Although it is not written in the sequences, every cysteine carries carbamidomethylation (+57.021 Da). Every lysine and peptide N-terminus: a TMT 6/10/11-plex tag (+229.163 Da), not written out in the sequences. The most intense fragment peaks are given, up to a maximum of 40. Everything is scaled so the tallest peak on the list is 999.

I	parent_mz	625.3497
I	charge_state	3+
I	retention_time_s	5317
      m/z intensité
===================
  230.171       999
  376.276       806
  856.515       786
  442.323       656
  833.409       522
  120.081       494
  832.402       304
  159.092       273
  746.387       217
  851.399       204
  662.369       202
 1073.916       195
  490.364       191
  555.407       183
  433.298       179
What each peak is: 376.276: y1 +K, 662.369: y4 +DGN, 442.323: b2 +LV, 555.407: b3 +L, 856.515: b5 +WD, 159.092: imm W, 230.171: intact tag
Proposed peptide: LVLWDINEDGNK
Confidence: highly likely
PTMs: only the fixed ones
Formula: C79[13C]8H138N18[15N]2O25
Calculated monoisotopic mass: 1873.0351 Da
Precursor error: -4.2 ppm
Matched intensity: 63%
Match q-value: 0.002
From protein: Epidermal retinol dehydrogenase 2 (sdr16c5b, Q7SZ49)
Protein positions: 63-74
Taxon: Danio rerio
Residues the ladder does not order: L1-V2, W4-D5, I6-E8, D9-N11

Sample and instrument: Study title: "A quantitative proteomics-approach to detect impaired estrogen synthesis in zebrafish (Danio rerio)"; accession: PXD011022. Species: Danio rerio. Sample details: material: liver; time: 21 days exposure. Protein digestion was performed with trypsin. Acquisition instrument: Q Exactive.